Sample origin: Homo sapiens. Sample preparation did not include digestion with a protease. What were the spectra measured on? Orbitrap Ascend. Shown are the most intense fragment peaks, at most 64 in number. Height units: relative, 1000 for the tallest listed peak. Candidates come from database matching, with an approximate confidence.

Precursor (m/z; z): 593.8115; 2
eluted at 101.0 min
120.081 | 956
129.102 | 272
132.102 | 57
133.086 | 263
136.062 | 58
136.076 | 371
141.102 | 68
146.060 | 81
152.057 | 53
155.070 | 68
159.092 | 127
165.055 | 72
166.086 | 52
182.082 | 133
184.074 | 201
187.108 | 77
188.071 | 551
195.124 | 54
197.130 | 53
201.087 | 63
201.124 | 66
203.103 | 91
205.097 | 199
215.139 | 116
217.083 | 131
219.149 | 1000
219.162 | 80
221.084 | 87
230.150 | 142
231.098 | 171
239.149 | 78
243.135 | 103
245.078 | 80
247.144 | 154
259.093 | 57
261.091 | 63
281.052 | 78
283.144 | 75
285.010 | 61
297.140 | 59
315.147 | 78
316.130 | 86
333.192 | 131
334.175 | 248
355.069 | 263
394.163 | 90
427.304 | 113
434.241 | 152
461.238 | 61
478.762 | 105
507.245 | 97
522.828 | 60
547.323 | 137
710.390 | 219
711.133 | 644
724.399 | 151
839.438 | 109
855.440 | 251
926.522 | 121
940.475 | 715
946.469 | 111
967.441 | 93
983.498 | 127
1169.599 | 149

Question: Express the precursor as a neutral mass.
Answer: M = (m/z − 1.00728) × 2 = 1185.608 Da.

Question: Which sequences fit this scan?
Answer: FVTEYLTKW (99%)

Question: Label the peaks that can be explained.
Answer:
imm F	120.081
imm Y	136.076
imm W	159.092
y1	205.097
a2	219.149
b2	247.144
y2	333.192
int TEY	394.163
y3	434.241
int TEYL	507.245
y4	547.323
y5	710.390
y6	839.438
y7	940.475

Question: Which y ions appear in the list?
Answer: y1, y2, y3, y4, y5, y6 and y7.

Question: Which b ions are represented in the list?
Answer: b2.

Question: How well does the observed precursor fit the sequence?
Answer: Calculation gives m/z 593.8108, hence an error of +1.2 ppm.